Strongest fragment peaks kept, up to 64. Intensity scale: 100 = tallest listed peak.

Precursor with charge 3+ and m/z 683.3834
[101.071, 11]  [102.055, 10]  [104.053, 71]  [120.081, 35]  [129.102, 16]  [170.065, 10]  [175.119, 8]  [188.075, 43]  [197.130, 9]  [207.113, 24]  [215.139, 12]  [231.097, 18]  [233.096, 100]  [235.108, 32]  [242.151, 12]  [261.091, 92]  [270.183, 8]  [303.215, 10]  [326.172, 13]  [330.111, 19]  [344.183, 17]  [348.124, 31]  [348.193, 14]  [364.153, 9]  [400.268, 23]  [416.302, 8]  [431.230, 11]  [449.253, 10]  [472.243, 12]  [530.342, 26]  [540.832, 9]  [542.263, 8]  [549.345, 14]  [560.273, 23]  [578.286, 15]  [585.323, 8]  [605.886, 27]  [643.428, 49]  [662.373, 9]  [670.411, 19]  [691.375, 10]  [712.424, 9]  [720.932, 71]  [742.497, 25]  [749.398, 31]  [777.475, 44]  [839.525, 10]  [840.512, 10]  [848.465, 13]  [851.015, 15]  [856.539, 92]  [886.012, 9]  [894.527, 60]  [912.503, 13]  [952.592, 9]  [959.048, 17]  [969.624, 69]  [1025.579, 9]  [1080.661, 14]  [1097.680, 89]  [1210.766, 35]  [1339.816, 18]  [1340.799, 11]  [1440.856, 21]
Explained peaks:
  303.215 y2 +RK
  416.302 y3 +L
  530.342 y4 +N
  643.428 y5 +L
  742.497 y6 +V
  856.539 y7 +N
  969.624 y8 +I
  1097.680 y9 +Q
  549.345 y9++
  1210.766 y10 +I
  605.886 y10++
  1339.816 y11 +E
  670.411 y11++
  1440.856 y12 +T
  720.932 y12++
  777.475 y13++ +L
  851.015 y14++ +F
  894.527 y15++ +S
  959.048 y16++ +E
  261.091 b2 +ME
  348.124 b3 +S
  129.102 y1-H2O
  952.592 y8-NH3
  1080.661 y9-NH3
  540.832 y9-NH3++
  712.424 y12-NH3++
  886.012 y15-NH3++
  330.111 b3-H2O
  233.096 a2
  197.130 LT-H2O internal
  207.113 SF-CO internal
  215.139 LT internal
  231.097 TE internal
  235.108 SF internal
  242.151 IQ internal
  326.172 LTE-H2O internal
  344.183 LTE internal
  348.193 SFL internal
  364.153 ESF internal
  472.243 TEIQ internal
  101.071 imm. Q
  102.055 imm. E
  104.053 imm. M
  120.081 imm. F
Best candidate: MESFLTEIQINVLNLRK
Assignment confidence: 99%
Other candidates: none in contention
Monoisotopic mass: 2047.1136 Da
Matched intensity: 82%
Source protein: Putative transcriptional regulatory protein MMP0086 (MMP0086, Q6M132)
Position in protein: 1-17
Species: Methanococcus maripaludis
Neutral mass: 2047.128 Da
Order not shown by the fragments: R16-K17

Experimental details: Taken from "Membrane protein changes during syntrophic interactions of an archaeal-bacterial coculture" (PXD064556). The study covers Nitratidesulfovibrio vulgaris str. Hildenborough and Methanococcus maripaludis S2. Recorded for this sample: treatment: monoculture; material: whole cells; medium: CCMA medium, anaerobic, 37 °C; time: stationary phase. The digesting enzyme was trypsin. The spectra come from Orbitrap Exploris 480, and fragmentation was by HCD.